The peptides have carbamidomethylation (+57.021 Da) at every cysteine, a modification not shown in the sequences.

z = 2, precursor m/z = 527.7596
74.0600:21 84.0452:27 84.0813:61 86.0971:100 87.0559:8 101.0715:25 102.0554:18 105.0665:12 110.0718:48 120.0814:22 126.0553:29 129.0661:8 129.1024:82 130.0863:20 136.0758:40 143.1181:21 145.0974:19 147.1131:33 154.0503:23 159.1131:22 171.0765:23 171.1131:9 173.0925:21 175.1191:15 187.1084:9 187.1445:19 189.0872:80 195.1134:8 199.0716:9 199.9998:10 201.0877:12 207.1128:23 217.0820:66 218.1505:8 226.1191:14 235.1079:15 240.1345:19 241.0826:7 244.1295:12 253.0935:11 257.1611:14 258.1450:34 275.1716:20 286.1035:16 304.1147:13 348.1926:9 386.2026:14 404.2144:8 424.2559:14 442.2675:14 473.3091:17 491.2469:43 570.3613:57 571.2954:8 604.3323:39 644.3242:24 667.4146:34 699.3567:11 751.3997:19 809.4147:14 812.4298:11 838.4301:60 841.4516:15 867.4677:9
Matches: {"SESFLSEQK": "90%"}
Calculated monoisotopic mass: 1053.4979 Da | Error: +6.4 ppm | Share of listed intensity explained: 54% | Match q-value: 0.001
Fragment ions: [(86.0971, "imm(L/I)"), (129.1024, "y1-H2O"), (189.0872, "a2"), (217.0820, "b2"), (84.0813, "imm(K-NH3)"), (838.4301, "y7"), (491.2469, "y4"), (604.3323, "y5"), (258.1450, "y2-NH3"), (147.1131, "y1"), (84.0452, "imm(E-H2O)"), (101.0715, "imm(Q)"), (120.0814, "imm(F)"), (275.1716, "y2"), (130.0863, "y1-NH3"), (751.3997, "y6"), (102.0554, "imm(E)"), (286.1035, "b3-H2O"), (257.1611, "y2-H2O"), (386.2026, "y3-H2O"), (304.1147, "b3"), (348.1926, "internal SFL"), (199.0716, "b2-H2O"), (404.2144, "y3")]

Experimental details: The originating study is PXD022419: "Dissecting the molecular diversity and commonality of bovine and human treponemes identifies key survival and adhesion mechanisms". Experimental condition: organism: Treponema phagedenis; material: cell pellet. Digestion protease: trypsin. Spectrometer: Q Exactive.